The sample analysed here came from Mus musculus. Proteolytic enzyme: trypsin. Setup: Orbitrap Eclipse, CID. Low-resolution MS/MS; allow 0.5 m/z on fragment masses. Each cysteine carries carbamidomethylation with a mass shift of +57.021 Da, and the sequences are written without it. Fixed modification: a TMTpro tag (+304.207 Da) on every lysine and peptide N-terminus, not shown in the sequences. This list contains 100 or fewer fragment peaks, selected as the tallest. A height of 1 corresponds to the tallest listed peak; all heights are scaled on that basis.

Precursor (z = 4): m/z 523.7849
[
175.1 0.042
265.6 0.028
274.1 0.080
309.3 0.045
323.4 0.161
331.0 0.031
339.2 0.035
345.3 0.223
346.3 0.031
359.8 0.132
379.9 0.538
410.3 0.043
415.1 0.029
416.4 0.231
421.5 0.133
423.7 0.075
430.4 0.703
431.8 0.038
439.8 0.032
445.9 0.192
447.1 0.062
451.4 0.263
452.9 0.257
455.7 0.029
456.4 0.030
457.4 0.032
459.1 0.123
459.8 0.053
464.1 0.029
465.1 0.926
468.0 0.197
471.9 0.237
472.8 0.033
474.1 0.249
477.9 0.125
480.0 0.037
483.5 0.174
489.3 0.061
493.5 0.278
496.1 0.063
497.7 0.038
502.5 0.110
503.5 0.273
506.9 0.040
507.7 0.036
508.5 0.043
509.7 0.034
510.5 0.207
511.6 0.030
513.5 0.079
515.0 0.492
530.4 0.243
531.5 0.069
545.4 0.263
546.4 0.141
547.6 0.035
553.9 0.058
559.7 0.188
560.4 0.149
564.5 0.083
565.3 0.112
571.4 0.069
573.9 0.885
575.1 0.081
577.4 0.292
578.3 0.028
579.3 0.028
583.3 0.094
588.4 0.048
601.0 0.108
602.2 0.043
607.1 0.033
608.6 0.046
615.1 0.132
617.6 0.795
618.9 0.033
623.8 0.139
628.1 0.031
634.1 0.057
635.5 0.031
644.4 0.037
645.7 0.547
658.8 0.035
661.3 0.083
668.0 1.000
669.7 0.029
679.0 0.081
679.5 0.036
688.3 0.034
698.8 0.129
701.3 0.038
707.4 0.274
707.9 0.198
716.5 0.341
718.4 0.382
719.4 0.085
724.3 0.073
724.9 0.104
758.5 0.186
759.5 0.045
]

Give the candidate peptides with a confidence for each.
AIGVLTSGGDAQGMNAAVR
Confidence: secure, 99%

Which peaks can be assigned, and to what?
ion	m/z
y_3	345.3
y_4	416.4
y_5	530.4
y_6	661.3
y_7	718.4
y_11++	545.4
y_12++	573.9
y_13++	617.6
y_14++	668.0
b_4	645.7
b_5	758.5
b_13++	716.5
y_5 isotope	531.5
y_7 isotope	719.4
b_5 isotope	759.5

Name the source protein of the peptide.
ATP-dependent 6-phosphofructokinase, liver type (Pfkl, P12382), residues 17 to 35; number of other genes with the same peptide: 1.

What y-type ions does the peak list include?
y3, y4, y5, y6, y7, y11, y12, y13 and y14.

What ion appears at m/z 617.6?
mz=617.6; ion=y_13++; description=the last 13 residues (SGGDAQGMNAAVR), charge 2+